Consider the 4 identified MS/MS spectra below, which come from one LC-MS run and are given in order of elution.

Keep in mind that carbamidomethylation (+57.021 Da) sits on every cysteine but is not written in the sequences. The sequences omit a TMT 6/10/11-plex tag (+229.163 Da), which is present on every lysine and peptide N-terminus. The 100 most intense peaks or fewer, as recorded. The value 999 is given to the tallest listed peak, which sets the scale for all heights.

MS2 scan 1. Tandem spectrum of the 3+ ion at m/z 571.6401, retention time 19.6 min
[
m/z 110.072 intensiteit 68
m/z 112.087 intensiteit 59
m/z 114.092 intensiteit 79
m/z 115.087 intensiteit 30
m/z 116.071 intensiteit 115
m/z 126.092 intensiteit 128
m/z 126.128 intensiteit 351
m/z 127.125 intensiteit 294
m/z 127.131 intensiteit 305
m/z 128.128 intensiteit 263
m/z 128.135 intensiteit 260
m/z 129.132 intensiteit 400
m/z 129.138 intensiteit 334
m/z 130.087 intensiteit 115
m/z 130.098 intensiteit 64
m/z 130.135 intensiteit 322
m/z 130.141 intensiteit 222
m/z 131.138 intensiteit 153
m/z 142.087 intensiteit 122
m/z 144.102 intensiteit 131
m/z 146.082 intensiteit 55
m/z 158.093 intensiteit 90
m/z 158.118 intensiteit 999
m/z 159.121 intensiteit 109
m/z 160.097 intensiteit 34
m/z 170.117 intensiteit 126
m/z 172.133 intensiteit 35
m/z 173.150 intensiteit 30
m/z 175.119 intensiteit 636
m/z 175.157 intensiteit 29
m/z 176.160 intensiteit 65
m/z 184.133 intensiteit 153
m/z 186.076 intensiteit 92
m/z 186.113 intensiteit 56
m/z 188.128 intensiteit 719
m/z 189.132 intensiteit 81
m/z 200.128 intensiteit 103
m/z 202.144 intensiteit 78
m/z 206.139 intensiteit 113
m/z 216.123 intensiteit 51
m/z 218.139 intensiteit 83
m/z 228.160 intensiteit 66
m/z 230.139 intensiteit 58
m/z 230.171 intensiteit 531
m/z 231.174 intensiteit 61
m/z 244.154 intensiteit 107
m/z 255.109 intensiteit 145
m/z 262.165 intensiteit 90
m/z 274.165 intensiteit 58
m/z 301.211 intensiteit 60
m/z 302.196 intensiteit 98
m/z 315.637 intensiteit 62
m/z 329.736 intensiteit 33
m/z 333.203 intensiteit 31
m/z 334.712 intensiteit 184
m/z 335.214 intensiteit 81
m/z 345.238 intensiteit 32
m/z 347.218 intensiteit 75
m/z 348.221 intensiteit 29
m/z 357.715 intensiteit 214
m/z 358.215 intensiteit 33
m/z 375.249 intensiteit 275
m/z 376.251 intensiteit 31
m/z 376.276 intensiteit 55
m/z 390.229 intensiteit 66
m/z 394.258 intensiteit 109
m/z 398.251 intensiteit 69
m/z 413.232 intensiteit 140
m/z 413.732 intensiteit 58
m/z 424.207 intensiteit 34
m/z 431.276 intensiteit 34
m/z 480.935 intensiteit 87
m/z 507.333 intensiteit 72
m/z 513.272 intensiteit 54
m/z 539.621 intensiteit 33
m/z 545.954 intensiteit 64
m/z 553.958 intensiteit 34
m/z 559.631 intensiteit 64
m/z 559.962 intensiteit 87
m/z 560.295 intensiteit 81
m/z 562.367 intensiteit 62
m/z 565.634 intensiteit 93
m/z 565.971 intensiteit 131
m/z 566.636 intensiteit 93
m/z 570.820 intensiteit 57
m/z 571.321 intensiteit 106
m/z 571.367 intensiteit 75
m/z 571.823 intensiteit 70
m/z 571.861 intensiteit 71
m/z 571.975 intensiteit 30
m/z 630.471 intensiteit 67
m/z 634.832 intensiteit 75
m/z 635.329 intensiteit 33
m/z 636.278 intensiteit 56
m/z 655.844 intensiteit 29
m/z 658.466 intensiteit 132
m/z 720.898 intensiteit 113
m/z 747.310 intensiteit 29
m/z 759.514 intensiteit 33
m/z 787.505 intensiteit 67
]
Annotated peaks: 175.12 = y1 +R, 301.21 = b1 +A, 658.47 = b2 +K, 329.74 = b2++, 787.51 = b3 +E, 394.26 = b3++, 513.27 = b5++ +E[+37.9469]A, 655.84 = b7++ +ER, 158.09 = y1-NH3, 630.47 = a2, 759.51 = a3, 565.63 = precursor-H2O+++, 112.09 = imm. R-NH3, 230.17 = intact tag, 126.13 = tag reporter, 127.13 = tag reporter, 127.13 = tag reporter, 128.13 = tag reporter, 128.14 = tag reporter, 129.13 = tag reporter, 129.14 = tag reporter, 130.14 = tag reporter, 130.14 = tag reporter, 131.14 = tag reporter, 231.17 = intact tag M+1, 565.97 = precursor-H2O+++ M+1
Leading candidate: AKEEAERLDR with a calcium ion in place of two protons (+37.947 Da) (unlocalised)
Match probability: 0.90
Other possibilities: n/a
Protein: Radixin (Rdx, P26043) | Neutral mass: 1711.898 Da

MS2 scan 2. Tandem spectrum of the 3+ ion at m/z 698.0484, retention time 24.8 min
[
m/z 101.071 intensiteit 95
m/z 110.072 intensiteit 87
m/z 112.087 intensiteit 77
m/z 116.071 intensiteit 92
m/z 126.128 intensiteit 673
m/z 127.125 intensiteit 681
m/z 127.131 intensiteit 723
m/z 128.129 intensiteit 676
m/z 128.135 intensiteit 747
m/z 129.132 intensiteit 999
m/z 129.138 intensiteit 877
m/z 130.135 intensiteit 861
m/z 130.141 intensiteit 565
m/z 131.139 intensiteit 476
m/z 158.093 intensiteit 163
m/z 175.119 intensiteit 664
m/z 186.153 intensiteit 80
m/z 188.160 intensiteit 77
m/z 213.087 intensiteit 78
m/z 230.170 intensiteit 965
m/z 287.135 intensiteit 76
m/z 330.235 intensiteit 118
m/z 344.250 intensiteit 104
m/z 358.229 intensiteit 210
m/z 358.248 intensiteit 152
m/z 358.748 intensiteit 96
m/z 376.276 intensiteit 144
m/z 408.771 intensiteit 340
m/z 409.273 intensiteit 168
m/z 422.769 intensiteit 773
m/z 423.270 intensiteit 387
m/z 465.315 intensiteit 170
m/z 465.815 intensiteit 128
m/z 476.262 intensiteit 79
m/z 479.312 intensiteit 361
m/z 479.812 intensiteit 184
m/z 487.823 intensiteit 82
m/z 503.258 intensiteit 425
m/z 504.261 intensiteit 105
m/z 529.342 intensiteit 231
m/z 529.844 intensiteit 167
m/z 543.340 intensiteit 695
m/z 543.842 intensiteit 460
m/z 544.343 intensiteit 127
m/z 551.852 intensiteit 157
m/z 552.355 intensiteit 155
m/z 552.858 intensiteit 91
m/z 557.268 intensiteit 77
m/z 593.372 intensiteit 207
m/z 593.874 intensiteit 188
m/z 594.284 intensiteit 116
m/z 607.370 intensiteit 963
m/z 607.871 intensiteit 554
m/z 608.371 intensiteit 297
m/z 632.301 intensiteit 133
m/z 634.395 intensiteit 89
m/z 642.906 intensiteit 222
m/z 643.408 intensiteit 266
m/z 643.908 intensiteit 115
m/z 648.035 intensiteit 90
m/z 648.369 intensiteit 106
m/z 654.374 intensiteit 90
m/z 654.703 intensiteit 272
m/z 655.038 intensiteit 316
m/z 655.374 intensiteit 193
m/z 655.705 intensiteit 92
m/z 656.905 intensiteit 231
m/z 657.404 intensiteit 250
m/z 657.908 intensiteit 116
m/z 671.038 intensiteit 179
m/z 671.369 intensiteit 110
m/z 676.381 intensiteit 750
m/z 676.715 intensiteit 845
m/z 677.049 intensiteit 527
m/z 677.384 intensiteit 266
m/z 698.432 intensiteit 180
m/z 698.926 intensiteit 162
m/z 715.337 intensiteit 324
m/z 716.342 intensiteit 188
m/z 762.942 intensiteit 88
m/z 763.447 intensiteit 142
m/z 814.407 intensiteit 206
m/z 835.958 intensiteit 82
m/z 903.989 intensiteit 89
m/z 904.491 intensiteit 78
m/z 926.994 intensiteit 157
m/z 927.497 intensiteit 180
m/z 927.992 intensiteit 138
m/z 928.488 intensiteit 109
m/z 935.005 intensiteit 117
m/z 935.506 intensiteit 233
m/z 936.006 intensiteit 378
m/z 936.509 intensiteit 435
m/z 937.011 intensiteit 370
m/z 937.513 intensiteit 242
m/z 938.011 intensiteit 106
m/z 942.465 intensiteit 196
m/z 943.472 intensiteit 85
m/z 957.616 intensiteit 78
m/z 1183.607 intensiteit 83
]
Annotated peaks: 175.12 = y1 +R, 503.26 = y4 +AQE, 632.30 = y5 +E, 358.23 = b1 +Q, 358.25 = b2++ +K, 422.77 = b3++ +E, 957.62 = b4 +L, 479.31 = b4++, 543.34 = b5++ +Q, 607.37 = b6++ +Q, 656.91 = b7++ +V, 158.09 = y1-NH3, 287.14 = y2-NH3, 715.34 = y6-CH4SO, 814.41 = y7-CH4SO, 942.47 = y8-CH4SO, 1183.61 = y10-CH4SO, 330.24 = a1, 676.38 = precursor-CH4SO+++, 101.07 = imm. Q, 112.09 = imm. R-NH3, 230.17 = intact tag, 126.13 = tag reporter, 127.13 = tag reporter, 127.13 = tag reporter, 128.13 = tag reporter, 128.14 = tag reporter, 129.13 = tag reporter, 129.14 = tag reporter, 130.14 = tag reporter, 130.14 = tag reporter, 131.14 = tag reporter, 358.75 = b2++ M+1, 423.27 = b3++ M+1, 479.81 = b4++ M+1, 504.26 = y4 M+1, 543.84 = b5++ M+1, 544.34 = b5++ M+2, 607.87 = b6++ M+1, 608.37 = b6++ M+2, 657.40 = b7++ M+1, 657.91 = b7++ M+2, 676.72 = precursor-CH4SO+++ M+1, 677.05 = precursor-CH4SO+++ M+2, 677.38 = precursor-CH4SO+++ M+3, 716.34 = y6-CH4SO M+1, 943.47 = y8-CH4SO M+1
Leading candidate: QKELQQVM[+15.9949]EAQER selected as M+1
Match probability: 0.99
Other possibilities: n/a
Protein: Guanylate-binding protein 7 (Gbp7, Q91Z40) | Neutral mass: 2091.123 Da (M+1 peak) | Stretches of unproven order: A10-E12

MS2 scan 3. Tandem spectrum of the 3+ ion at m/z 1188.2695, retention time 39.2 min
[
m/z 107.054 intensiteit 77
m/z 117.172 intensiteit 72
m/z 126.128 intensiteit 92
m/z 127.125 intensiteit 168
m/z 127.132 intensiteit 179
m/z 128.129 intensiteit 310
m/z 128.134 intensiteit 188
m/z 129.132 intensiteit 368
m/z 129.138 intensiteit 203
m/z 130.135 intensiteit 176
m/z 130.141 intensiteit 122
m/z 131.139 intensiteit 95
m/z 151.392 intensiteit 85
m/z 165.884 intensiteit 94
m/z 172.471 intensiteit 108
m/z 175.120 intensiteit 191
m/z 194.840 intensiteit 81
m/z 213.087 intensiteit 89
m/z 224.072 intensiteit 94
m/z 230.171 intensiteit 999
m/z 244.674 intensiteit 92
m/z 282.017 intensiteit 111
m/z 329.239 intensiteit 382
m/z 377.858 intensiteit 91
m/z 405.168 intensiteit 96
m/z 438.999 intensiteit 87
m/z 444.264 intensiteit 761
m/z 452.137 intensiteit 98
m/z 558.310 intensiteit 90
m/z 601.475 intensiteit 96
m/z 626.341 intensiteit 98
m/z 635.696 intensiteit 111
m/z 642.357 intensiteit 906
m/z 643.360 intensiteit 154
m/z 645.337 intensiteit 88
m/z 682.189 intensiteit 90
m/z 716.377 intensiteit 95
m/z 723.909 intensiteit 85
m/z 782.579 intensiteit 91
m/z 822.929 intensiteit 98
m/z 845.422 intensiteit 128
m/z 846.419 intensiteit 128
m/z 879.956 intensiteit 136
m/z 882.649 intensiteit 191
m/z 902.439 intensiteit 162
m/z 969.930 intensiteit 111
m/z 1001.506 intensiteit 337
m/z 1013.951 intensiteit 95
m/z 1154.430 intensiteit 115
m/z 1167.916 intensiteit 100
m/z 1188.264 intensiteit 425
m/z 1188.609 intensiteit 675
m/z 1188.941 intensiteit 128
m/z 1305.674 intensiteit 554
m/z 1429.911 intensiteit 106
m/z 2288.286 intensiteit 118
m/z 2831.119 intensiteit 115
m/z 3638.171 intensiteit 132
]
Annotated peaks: 175.12 = y1 +R, 642.36 = y6, 879.96 = y15++, 329.24 = b1 +V, 444.26 = b2 +D, 558.31 = b3 +N, 645.34 = b4 +S, 716.38 = b5 +A, 845.42 = b6 +E, 902.44 = b7 +G, 1001.51 = b8 +V, 822.93 = y14-NH3++, 230.17 = intact tag, 126.13 = tag reporter, 127.13 = tag reporter, 127.13 = tag reporter, 128.13 = tag reporter, 128.13 = tag reporter, 129.13 = tag reporter, 129.14 = tag reporter, 130.14 = tag reporter, 130.14 = tag reporter, 131.14 = tag reporter, 643.36 = y6 M+1, 846.42 = b6 M+1
Leading candidate: VDNSAEGVIENPYSVPNQIHQNREPPSSVR selected as M+1
Match probability: 0.90
Other possibilities: n/a
Protein: Isoform 3 of Titin (Ttn, A2ASS6-3) | Neutral mass: 3561.787 Da (M+1 peak) | Stretches of unproven order: I9-V15, P16-E24, P25-V29

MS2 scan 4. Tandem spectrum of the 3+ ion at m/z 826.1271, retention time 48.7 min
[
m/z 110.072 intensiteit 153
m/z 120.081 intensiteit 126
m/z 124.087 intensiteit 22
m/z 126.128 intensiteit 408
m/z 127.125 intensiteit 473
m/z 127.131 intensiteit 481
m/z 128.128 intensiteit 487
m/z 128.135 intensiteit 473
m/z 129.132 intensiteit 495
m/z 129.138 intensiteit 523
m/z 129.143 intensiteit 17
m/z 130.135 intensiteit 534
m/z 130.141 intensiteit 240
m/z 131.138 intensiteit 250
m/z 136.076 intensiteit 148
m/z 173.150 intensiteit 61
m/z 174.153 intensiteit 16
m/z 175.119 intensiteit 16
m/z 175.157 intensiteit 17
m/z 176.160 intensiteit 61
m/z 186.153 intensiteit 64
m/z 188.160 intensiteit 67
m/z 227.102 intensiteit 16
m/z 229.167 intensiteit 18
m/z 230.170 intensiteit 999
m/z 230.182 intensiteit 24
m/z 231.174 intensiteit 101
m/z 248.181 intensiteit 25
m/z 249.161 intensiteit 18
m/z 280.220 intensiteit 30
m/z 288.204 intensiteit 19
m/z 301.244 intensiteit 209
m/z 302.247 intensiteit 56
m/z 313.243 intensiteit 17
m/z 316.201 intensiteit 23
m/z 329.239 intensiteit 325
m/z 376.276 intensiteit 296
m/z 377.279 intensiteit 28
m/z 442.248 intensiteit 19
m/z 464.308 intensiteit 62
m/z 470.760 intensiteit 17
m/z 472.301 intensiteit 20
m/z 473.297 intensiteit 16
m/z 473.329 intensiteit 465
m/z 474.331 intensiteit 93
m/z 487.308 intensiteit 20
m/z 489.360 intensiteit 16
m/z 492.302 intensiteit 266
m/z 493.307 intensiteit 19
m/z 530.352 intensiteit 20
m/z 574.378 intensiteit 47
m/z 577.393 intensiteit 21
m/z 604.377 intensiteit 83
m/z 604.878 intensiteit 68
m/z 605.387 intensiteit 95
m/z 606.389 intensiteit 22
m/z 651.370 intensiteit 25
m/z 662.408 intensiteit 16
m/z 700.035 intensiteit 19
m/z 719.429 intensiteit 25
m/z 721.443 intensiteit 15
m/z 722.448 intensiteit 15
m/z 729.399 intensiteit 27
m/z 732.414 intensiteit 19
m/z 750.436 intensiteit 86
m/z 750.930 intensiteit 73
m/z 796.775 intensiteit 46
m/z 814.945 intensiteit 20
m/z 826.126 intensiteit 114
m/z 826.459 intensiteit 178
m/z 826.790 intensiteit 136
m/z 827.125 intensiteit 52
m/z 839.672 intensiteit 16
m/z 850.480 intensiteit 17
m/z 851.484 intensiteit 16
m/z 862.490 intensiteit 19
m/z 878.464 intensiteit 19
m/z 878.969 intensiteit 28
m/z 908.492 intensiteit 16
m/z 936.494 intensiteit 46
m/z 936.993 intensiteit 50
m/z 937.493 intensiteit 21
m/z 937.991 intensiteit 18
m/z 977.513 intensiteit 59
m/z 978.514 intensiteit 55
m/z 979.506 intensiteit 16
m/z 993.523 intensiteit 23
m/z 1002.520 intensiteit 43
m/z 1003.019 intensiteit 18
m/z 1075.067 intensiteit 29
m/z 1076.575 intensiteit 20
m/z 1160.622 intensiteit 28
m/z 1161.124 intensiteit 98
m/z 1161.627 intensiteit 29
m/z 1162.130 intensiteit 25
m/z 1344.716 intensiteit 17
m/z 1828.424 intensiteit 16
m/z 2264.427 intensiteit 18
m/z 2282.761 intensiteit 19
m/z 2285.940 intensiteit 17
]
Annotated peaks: 376.28 = y1 +K, 473.33 = y2 +P, 574.38 = y3 +T, 721.44 = y4 +F, 850.48 = y5 +E, 604.38 = y6++ +K, 750.44 = y8++ +YE, 936.49 = y12++, 329.24 = b1 +V, 492.30 = b2 +Y, 605.39 = b3 +I, 662.41 = b4 +G, 719.43 = b5 +G, 862.49 = b6 +E[+14.0157], 977.51 = b7 +D, 878.46 = b11++, 1002.52 = b13++ +FT, 993.52 = b13-H2O++, 301.24 = a1, 464.31 = a2, 577.39 = a3, 826.13 = precursor+++, 487.31 = internal EK, 120.08 = imm. F, 136.08 = imm. Y, 230.17 = intact tag, 126.13 = tag reporter, 127.13 = tag reporter, 127.13 = tag reporter, 128.13 = tag reporter, 128.14 = tag reporter, 129.13 = tag reporter, 129.14 = tag reporter, 129.14 = tag reporter, 130.14 = tag reporter, 130.14 = tag reporter, 131.14 = tag reporter, 231.17 = intact tag M+1, 302.25 = a1 M+1, 377.28 = y1 M+1, 474.33 = y2 M+1, 493.31 = b2 M+1, 604.88 = y6++ M+1, 606.39 = b3 M+1, 826.46 = precursor+++ M+1, 826.79 = precursor+++ M+2, 827.13 = precursor+++ M+3, 851.48 = y5 M+1, 878.97 = b11++ M+1, 936.99 = y12++ M+1, 937.49 = y12++ M+2, 937.99 = y12++ M+3, 978.51 = b7 M+1, 1003.02 = b13++ M+1
Leading candidate: VYIGGE[+14.0157]DYEKEFTPK
Match probability: 0.85
Other possibilities: VYIGGED[+14.0157]YEKEFTPK, probability 0.05
Error: +3.6 ppm | Protein: Indolethylamine N-methyltransferase (Inmt, P40936) | Neutral mass: 2475.359 Da | Stretches of unproven order: Y8-E9

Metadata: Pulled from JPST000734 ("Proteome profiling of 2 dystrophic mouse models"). Material from Mus musculus was analysed. The sample: strain: C57BL/6 background; material: tibialis anterior muscle; health: mixed: healthy and Duchenne muscular dystrophy models; time: 16 weeks of age; multiplexed genotypes: wild type, mdx, mdx52 (3 mice each); fraction: IEF fraction 72. Protein cleavage by trypsin. For these measurements the instrument was Q Exactive and fragmentation was done by HCD.